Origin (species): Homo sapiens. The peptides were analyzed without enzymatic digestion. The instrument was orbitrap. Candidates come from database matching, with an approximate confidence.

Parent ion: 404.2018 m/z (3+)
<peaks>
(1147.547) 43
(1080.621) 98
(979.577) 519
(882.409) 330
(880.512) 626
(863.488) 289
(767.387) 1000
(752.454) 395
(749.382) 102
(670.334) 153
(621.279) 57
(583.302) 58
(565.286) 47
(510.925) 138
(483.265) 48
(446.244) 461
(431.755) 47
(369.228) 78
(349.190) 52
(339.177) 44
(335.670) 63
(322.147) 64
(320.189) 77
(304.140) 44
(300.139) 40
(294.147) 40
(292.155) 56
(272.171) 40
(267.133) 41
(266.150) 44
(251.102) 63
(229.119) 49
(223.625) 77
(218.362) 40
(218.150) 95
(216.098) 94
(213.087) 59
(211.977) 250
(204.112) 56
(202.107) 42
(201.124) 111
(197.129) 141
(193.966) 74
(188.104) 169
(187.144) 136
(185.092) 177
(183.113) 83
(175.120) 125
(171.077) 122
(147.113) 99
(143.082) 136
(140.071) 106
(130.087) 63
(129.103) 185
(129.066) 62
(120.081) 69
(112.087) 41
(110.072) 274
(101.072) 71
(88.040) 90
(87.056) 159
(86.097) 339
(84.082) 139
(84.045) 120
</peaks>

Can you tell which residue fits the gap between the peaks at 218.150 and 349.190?
gap=131.040; residue=methionine (M); residue mass=131.040

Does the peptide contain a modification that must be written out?
Modifications to report: none.

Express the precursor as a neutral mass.
1209.584 Da, calculated as (m/z − 1.00728) × 3.

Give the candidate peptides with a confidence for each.
NTIDPSHPMAK [99%]

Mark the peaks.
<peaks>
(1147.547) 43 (?)
(1080.621) 98 (?)
(979.577) 519 (?)
(882.409) 330 (y8)
(880.512) 626 (?)
(863.488) 289 (?)
(767.387) 1000 (y7)
(752.454) 395 (?)
(749.382) 102 (y7-H2O)
(670.334) 153 (y6)
(621.279) 57 (int. PSHPMA)
(583.302) 58 (y5)
(565.286) 47 (?)
(510.925) 138 (?)
(483.265) 48 (?)
(446.244) 461 (y4)
(431.755) 47 (?)
(369.228) 78 (?)
(349.190) 52 (y3)
(339.177) 44 (?)
(335.670) 63 (y6++)
(322.147) 64 (?)
(320.189) 77 (?)
(304.140) 44 (?)
(300.139) 40 (int. PMA)
(294.147) 40 (?)
(292.155) 56 (y5++)
(272.171) 40 (?)
(267.133) 41 (?)
(266.150) 44 (?)
(251.102) 63 (?)
(229.119) 49 (int. ID)
(223.625) 77 (y4++)
(218.362) 40 (?)
(218.150) 95 (y2)
(216.098) 94 (b2)
(213.087) 59 (int. DP)
(211.977) 250 (?)
(204.112) 56 (?)
(202.107) 42 (?)
(201.124) 111 (y2-NH3)
(197.129) 141 (?)
(193.966) 74 (?)
(188.104) 169 (a2)
(187.144) 136 (?)
(185.092) 177 (int. PS)
(183.113) 83 (?)
(175.120) 125 (?)
(171.077) 122 (?)
(147.113) 99 (y1)
(143.082) 136 (?)
(140.071) 106 (?)
(130.087) 63 (y1-NH3)
(129.103) 185 (y1-H2O)
(129.066) 62 (?)
(120.081) 69 (?)
(112.087) 41 (?)
(110.072) 274 (imm(H))
(101.072) 71 (?)
(88.040) 90 (imm(D))
(87.056) 159 (a1)
(86.097) 339 (imm(L/I))
(84.082) 139 (imm(K-NH3))
(84.045) 120 (?)
</peaks>
Probable second peptide in the scan: ETVQLRNPPR [z=3] - y1 175.120, y2 272.171, y3 369.228, y4 483.265, y6 752.454, y7 880.512, y8 979.577, y9 1080.621